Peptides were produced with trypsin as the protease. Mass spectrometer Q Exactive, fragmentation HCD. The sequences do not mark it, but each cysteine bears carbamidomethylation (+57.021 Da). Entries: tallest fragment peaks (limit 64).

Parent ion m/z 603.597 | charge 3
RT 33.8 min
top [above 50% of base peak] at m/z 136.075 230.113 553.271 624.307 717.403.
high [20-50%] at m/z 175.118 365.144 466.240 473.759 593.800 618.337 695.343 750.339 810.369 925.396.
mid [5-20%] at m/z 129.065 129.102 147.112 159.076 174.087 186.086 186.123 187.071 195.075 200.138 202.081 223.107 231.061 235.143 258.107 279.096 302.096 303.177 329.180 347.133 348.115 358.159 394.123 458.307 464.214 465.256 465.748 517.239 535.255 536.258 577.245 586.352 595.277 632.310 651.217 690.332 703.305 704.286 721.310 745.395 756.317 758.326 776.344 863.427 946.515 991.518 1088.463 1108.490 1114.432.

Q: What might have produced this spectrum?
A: NSYVAGQ(+0.98)YDDAASYQR - 0.95

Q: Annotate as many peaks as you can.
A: 129.065 AG internal; 136.075 imm Y; 159.076 AS internal; 174.087 a2; 175.118 y1; 187.071 GQ(+0.98) internal; 202.081 b2; 230.113 AAS internal; 231.061 DD internal; 258.107 AGQ(+0.98) internal; 279.096 YD internal; 302.096 DDA internal; 303.177 y2; 347.133 b3-H2O; 348.115 b3-NH3; 365.144 b3; 394.123 YDD internal; 464.214 b4; 466.240 y3; 517.239 b5-H2O; 535.255 b5; 553.271 y4; 624.307 y5; 695.343 y6; 703.305 b7-H2O; 704.286 b7-NH3; 721.310 b7; 810.369 y7; 925.396 y8; 1088.463 y9; 1114.432 b10

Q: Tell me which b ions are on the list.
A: b2, b3, b4, b5, b7 and b10.